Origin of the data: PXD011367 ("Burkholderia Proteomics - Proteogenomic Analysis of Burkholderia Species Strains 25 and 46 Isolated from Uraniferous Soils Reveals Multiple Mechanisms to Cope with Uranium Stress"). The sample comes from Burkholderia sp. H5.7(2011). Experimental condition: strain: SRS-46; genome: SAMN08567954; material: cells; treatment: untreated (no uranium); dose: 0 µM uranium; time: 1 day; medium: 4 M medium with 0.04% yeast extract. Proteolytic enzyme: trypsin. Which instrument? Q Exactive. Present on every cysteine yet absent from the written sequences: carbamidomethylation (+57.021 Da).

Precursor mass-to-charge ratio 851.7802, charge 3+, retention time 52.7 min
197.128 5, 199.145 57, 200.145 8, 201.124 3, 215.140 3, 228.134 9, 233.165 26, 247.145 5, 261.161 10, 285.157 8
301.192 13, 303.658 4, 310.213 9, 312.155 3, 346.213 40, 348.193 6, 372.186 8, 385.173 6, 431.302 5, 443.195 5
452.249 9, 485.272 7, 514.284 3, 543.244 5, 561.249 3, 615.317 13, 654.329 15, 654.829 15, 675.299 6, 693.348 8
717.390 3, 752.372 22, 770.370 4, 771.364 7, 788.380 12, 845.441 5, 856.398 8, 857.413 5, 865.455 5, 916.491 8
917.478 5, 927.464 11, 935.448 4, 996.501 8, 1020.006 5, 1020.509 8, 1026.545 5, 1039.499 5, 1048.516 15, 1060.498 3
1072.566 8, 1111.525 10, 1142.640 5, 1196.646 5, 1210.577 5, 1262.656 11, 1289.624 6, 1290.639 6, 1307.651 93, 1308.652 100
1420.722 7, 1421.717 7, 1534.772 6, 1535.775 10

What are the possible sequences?
VVFISSESGLNIPVDMIHYGFTK
Match confidence: 99%
Not ruled out: nothing close

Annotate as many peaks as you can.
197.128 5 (internal PV), 199.145 57 (b2), 200.145 8 (?), 201.124 3 (internal IS), 215.140 3 (?), 228.134 9 (internal LN), 233.165 26 (internal FI-CO), 247.145 5 (internal VF), 261.161 10 (internal FI), 285.157 8 (internal GLN)
301.192 13 (?), 303.658 4 (?), 310.213 9 (internal IPV), 312.155 3 (internal PVD), 346.213 40 (b3), 348.193 6 (internal FIS), 372.186 8 (internal SGLN), 385.173 6 (?), 431.302 5 (?), 443.195 5 (internal PVDM)
452.249 9 (y4), 485.272 7 (?), 514.284 3 (?), 543.244 5 (?), 561.249 3 (?), 615.317 13 (y5), 654.329 15 (y11(2+)), 654.829 15 (y11(2+) iso1), 675.299 6 (?), 693.348 8 (?)
717.390 3 (?), 752.372 22 (y6), 770.370 4 (?), 771.364 7 (?), 788.380 12 (?), 845.441 5 (?), 856.398 8 (?), 857.413 5 (?), 865.455 5 (y7), 916.491 8 (?)
917.478 5 (?), 927.464 11 (?), 935.448 4 (?), 996.501 8 (y8), 1020.006 5 (?), 1020.509 8 (?), 1026.545 5 (?), 1039.499 5 (y19-NH3(2+)), 1048.516 15 (?), 1060.498 3 (?)
1072.566 8 (?), 1111.525 10 (y9), 1142.640 5 (?), 1196.646 5 (?), 1210.577 5 (y10), 1262.656 11 (?), 1289.624 6 (y11-H2O), 1290.639 6 (y11-NH3), 1307.651 93 (y11), 1308.652 100 (y11 iso1)
1420.722 7 (y12), 1421.717 7 (y12 iso1), 1534.772 6 (y13), 1535.775 10 (y13 iso1)

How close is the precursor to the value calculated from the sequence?
The calculated m/z comes out at 851.7734, for an error of +7.9 ppm.

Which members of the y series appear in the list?
y4, y5, y6, y7, y8, y9, y10, y11, y12 and y13.